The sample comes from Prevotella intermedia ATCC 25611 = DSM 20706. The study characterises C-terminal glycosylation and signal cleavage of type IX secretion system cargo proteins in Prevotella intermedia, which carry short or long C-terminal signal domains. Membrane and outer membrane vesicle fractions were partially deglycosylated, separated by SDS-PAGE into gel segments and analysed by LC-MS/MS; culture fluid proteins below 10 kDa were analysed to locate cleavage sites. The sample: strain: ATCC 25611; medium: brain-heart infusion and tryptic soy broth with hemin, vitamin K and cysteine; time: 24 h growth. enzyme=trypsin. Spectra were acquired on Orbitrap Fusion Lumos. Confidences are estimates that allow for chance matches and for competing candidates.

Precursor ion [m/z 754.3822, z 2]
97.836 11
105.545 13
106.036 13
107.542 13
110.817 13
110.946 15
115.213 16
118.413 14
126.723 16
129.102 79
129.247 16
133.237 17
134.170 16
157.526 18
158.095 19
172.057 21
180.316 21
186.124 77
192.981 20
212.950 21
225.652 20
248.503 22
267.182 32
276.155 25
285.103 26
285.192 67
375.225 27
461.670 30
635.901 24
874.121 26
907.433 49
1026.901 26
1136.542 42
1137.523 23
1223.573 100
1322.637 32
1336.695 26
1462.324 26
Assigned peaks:
* 1223.57 = y11
* 129.10 = y1-H2O
* 186.12 = b2
* 285.19 = b3
* 907.43 = y8
* 1136.54 = y10
* 267.18 = b3-H2O
* 1322.64 = y12
* 375.23 = y3
* 276.16 = y2
ID: GKVSTQSSDKDVEK
Chance of being right: 0.90
Modified residues: none
Calculated monoisotopic mass: 1506.7526 Da
Mass error: -1.8 ppm
Intensity explained: 49%
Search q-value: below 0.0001
Observed mass: 1506.750 Da
Residues whose order the peaks leave open: G1-K2, T5-Q6, S7-D11, E13-K14